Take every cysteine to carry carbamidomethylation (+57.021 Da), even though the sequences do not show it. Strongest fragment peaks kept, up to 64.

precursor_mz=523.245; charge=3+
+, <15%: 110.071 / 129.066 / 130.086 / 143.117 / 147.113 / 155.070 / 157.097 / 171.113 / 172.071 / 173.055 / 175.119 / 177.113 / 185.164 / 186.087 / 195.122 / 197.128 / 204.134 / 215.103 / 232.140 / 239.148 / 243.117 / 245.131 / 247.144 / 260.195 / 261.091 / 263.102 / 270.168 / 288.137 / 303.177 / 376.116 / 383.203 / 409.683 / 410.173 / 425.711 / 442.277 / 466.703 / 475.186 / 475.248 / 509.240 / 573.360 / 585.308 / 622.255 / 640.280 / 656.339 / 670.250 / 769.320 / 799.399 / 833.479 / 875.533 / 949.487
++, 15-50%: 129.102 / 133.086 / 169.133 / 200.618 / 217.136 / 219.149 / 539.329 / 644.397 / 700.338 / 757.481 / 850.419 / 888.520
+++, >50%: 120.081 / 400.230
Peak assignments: imm. F (120.081), y1 (175.119), y4^2+ (200.618), a2 (219.149), y2 (232.140), b2 (247.144), y3 (303.177), internal-DME (376.116), y4-17 (383.203), y4 (400.230), internal-FFD (410.173), internal-DMEV (475.186), b4 (509.240), y6 (585.308), b5 (640.280), y7 (700.338), b6 (769.320), y8 (799.399)
Peptide call: VFFDMEVDGQPAGR
Conf.: 0.99
Modified residues: none
Chemical formula: C69H102N18O22S
Calculated mass: 1566.7137 Da
Species: Nezara viridula
Observed mass: 1566.713 Da
Order not shown by the fragments: V1-F2, F3-D4, G9-Q10
Likely interfering peptide: GVMLAVDVIK, charge 2, m/z 522.81; its peaks: y1 (147.113), b2 (157.097), y2 (260.195), b3 (288.137), y5 (573.360), y6 (644.397), y7 (757.481), y8 (888.520)

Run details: Taxonomy: Nezara viridula. Proteolysis was carried out with trypsin. The instrument was Q Exactive Plus.